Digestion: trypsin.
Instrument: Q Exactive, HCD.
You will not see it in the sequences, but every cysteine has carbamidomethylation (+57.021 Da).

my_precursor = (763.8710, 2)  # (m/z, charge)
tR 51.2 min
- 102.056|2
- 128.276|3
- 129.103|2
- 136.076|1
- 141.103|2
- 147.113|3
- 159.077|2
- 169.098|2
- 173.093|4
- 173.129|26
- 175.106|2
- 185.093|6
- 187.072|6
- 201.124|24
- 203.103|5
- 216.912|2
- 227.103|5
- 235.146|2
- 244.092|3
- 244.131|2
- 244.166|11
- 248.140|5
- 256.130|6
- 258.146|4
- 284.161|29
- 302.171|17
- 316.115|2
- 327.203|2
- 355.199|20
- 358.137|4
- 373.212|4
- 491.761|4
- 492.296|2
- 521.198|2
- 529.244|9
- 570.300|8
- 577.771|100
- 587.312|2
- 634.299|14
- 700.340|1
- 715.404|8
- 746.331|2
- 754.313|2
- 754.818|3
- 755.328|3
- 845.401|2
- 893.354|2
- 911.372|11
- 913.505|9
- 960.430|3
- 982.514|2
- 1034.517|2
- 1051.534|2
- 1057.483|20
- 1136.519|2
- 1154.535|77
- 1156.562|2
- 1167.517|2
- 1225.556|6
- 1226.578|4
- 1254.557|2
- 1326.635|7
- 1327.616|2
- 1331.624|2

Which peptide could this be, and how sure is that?
1) SITAPPDEEQSQPK - secure

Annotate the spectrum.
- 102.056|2 imm E
- 128.276|3 ?
- 129.103|2 y1-H2O
- 136.076|1 ?
- 141.103|2 AP-CO internal
- 147.113|3 y1
- 159.077|2 ?
- 169.098|2 AP internal
- 173.093|4 TA internal
- 173.129|26 a2
- 175.106|2 ?
- 185.093|6 ?
- 187.072|6 ?
- 201.124|24 b2
- 203.103|5 ?
- 216.912|2 ?
- 227.103|5 ?
- 235.146|2 ?
- 244.092|3 ?
- 244.131|2 ?
- 244.166|11 y2
- 248.140|5 ?
- 256.130|6 ?
- 258.146|4 ?
- 284.161|29 b3-H2O
- 302.171|17 b3
- 316.115|2 ?
- 327.203|2 ?
- 355.199|20 b4-H2O
- 358.137|4 ?
- 373.212|4 b4
- 491.761|4 ?
- 492.296|2 ?
- 521.198|2 ?
- 529.244|9 y9 2+
- 570.300|8 ?
- 577.771|100 y10 2+
- 587.312|2 y5
- 634.299|14 ?
- 700.340|1 ?
- 715.404|8 ?
- 746.331|2 ?
- 754.313|2 ?
- 754.818|3 ?
- 755.328|3 ?
- 845.401|2 y7
- 893.354|2 ?
- 911.372|11 ?
- 913.505|9 ?
- 960.430|3 y8
- 982.514|2 ?
- 1034.517|2 ?
- 1051.534|2 ?
- 1057.483|20 y9
- 1136.519|2 y10-H2O
- 1154.535|77 y10
- 1156.562|2 ?
- 1167.517|2 ?
- 1225.556|6 ?
- 1226.578|4 ?
- 1254.557|2 ?
- 1326.635|7 ?
- 1327.616|2 ?
- 1331.624|2 ?

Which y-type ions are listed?
y1, y2, y5, y7, y8, y9 and y10.